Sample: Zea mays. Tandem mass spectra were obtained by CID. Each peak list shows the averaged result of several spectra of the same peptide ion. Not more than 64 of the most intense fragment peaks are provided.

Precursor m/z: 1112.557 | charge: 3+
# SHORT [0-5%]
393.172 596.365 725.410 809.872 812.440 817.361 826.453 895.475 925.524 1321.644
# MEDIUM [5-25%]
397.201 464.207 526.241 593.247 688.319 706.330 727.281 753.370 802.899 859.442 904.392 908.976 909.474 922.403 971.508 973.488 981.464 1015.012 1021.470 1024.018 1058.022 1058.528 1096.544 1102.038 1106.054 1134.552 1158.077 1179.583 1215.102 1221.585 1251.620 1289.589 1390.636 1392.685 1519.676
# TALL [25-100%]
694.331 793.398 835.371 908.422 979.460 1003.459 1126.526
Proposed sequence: SAAYAELESVLSGLNVLVETYFADVPAESYK
Probability correct: 99%
Modifications: none
Matched intensity: 72%
Bond coverage: 20 of 30
Stretches of unproven order: S1-Y4, G13-L17, P26-A27, S29-K31
Labelled peaks: 393.172 -> b4; 397.201 -> y3; 464.207 -> b5; 526.241 -> y4; 593.247 -> b6; 688.319 -> b7-H2O; 694.331 -> y6; 706.330 -> b7; 793.398 -> y7; 809.872 -> y14 2+; 817.361 -> b8-H2O; 835.371 -> b8; 904.392 -> b9-H2O; 908.422 -> y8; 922.403 -> b9; 979.460 -> y9; 1003.459 -> b10-H2O; 1021.470 -> b10; 1058.022 -> y19 2+; 1058.528 -> y19 2+ isotope; 1126.526 -> y10; 1134.552 -> b11; 1158.077 -> y21 2+; 1221.585 -> b12; 1289.589 -> y11; 1390.636 -> y12; 1519.676 -> y13